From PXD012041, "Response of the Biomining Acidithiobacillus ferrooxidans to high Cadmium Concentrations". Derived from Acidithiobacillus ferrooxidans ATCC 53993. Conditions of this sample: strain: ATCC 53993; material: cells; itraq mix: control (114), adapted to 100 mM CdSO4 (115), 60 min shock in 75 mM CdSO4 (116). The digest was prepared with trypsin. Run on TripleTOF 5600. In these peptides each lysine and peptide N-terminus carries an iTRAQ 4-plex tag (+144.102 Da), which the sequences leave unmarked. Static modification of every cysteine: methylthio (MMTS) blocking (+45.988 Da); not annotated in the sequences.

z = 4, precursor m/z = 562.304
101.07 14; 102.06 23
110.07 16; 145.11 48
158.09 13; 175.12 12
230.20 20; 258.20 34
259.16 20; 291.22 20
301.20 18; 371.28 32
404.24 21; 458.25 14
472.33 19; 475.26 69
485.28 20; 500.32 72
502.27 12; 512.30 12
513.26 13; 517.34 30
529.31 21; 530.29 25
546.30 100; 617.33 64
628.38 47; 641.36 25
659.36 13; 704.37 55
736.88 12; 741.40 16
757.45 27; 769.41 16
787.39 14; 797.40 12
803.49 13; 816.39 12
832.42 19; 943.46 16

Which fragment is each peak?
- 175.12: y_1
- 475.26: y_4
- 546.30: y_5
- 617.33: y_6
- 704.37: y_7
- 832.42: y_8
- 371.28: b_2
- 500.32: b_3
- 628.38: b_4
- 158.09: y_1-NH3
- 943.46: y_9-NH3
- 736.88: y_12-NH3++
- 472.33: a_3

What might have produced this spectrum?
LLEQEQEKQQSAAAQTR (prob. 99%)

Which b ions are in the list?
b2, b3 and b4.

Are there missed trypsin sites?
1 missed: after K8.